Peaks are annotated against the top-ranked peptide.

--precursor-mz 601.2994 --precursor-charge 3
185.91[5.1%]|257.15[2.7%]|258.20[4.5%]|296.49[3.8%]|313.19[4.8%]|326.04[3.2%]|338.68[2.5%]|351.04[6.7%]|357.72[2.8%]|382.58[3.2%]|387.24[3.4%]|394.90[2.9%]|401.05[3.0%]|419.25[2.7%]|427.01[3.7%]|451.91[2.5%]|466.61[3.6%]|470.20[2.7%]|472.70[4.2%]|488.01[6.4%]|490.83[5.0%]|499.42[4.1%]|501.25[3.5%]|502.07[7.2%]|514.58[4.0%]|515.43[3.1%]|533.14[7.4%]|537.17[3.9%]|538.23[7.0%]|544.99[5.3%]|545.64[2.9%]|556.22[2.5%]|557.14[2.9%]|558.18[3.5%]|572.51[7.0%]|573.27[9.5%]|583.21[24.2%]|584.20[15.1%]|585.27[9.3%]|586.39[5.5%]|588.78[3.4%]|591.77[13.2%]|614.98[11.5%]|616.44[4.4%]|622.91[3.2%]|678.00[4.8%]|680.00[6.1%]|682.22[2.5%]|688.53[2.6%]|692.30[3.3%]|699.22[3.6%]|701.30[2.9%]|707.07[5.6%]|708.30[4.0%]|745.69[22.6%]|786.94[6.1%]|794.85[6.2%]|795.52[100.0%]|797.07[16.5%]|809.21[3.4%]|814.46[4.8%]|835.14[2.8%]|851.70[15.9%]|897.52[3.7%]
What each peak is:
614.98 → y10²⁺
745.69 → y12²⁺ +DF
795.52 → y13²⁺ +V
851.70 → y14²⁺ or y7
Best hit: VLVDFFETGAYDRNR, fairly confident
Modified residues: none
Monoisotopic mass: 1800.8795 Da
Precursor mass error: -1.7 ppm
Source protein: Threonine synthase (C8U37_11926, A0A2T5IDU3)
Position in protein: 296-310
Measured neutral mass: 1800.876 Da
Residues the ladder does not order: V1-L2, D4-F5, F6-R15

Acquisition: The analysed material came from Trichococcus patagoniensis. Recorded for this sample: strain: DSM 18806T; material: cells; treatment: growth at 30 °C; extract: French press lysate, in-gel tryptic digest; fraction: gel slice b. Protease for the digest: trypsin. Setup: LTQ Orbitrap, CID. The fragment scans are low resolution (about ±0.5 m/z).